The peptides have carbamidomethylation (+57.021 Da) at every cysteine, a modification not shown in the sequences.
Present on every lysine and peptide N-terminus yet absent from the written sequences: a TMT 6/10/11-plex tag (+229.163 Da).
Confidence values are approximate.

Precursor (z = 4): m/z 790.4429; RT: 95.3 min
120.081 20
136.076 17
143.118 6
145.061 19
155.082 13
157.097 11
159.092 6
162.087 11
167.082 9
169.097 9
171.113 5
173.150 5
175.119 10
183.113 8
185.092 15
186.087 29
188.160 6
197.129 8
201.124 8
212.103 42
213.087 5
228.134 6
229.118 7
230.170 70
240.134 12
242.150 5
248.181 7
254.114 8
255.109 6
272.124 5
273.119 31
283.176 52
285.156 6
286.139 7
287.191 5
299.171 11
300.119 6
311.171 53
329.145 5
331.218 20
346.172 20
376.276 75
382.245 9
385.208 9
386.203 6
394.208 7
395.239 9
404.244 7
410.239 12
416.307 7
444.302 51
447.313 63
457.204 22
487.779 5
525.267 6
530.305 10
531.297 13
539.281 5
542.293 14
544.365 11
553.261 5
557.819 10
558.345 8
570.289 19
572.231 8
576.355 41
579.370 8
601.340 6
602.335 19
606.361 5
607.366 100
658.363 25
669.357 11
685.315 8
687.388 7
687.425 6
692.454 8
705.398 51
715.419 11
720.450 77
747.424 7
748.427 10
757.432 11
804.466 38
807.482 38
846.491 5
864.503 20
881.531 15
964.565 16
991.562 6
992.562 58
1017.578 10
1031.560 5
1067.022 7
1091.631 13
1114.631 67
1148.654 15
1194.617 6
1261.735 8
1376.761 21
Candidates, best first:
1) TIYISGQVGLDPSSGQLVPGGVVEEAK (firm)
Calculated monoisotopic mass: 3157.7276 Da
Precursor mass error: +4.7 ppm
Backbone bonds with an ion: 18 of 26
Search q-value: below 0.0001
Protein match: 2-iminobutanoate/2-iminopropanoate deaminase (Rida, P52760)
Protein positions: 30-56
Protein's organism: Mus musculus
Measured neutral mass: 3157.742 Da
Order not shown by the fragments: P12-V18, G20-V22
Interpreted peaks: Y immonium = 136.08; int. GL-CO = 143.12; int. SG = 145.06; int. PG = 155.08; int. VG = 157.10; int. PS-H2O = 167.08; int. GL = 171.11; int. IS-H2O = 183.11; int. PS = 185.09; int. GQ = 186.09; int. VP = 197.13; int. IS = 201.12; int. PGG = 212.10; int. DP = 213.09; int. QV = 228.13; int. LD = 229.12; tag ion = 230.17; int. QL = 242.15; int. PSS-H2O = 254.11; int. SGQ-H2O = 255.11; int. PSS = 272.12; int. SGQ = 273.12; int. GQV = 285.16; int. GLD = 286.14; int. GQL = 299.17; int. DPS = 300.12; int. VPGG = 311.17; int. PSSG = 329.15; b1 = 331.22; y1 = 376.28; int. VGLD = 385.21; int. ISGQ = 386.20; int. PGGVV = 410.24; a2 = 416.31; b2 = 444.30; y2 = 447.31; int. PSSGQ = 457.20; int. PGGVVE = 539.28; y9²⁺ = 557.82; y3-H2O = 558.35; int. PSSGQL = 570.29; y3 = 576.36; a3 = 579.37; b3 = 607.37; y4-H2O = 687.39; a4 = 692.45; y4 = 705.40; b4 = 720.45; y13-H2O²⁺ = 747.42; y5 = 804.47; b5 = 807.48; b6-H2O = 846.49; b6 = 864.50; a7 = 964.57; b7 = 992.56; y8 = 1017.58; b8 = 1091.63; y9 = 1114.63; b9 = 1148.65; b10 = 1261.74; b11 = 1376.76

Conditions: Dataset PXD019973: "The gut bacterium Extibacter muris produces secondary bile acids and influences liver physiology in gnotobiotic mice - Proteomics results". The material is from Mus musculus. The sample: material: liver. The digestion used trypsin. Instrument = Q Exactive HF.